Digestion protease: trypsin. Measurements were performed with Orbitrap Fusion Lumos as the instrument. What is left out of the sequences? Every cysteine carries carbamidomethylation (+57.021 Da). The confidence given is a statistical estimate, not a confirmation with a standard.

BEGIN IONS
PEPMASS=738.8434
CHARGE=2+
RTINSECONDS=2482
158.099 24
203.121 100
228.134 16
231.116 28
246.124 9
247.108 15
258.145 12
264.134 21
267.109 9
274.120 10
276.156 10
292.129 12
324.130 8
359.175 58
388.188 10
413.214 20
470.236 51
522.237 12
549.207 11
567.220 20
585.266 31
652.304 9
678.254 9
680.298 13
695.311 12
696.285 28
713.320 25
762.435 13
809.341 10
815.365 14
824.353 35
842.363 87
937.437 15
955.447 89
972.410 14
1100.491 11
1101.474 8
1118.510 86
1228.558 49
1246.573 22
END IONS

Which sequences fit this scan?
MVQYIEQDGHEK (prob. 99%)

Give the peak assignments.
a2+: 203.121
internal-VQ: 228.134
b2+: 231.116
y2-H2O+: 258.145
internal-QY-CO: 264.134
internal-HE: 267.109
y2+: 276.156
internal-QY: 292.129
internal-GHE: 324.130
b3+: 359.175
y3+: 413.214
y4+: 470.236
b4+: 522.237
y5+: 585.266
y6-H2O+: 695.311
y6+: 713.320
y7-H2O+: 824.353
y7+: 842.363
y8-H2O+: 937.437
y8+: 955.447
y9-H2O+: 1100.491
y9-NH3+: 1101.474
y9+: 1118.510
y10-H2O+: 1228.558
y10+: 1246.573

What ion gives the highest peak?
The signal at m/z 203.121 corresponds to a2+, namely the first 2 residues (MV), charge 1+, minus CO.

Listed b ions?
b2, b3 and b4.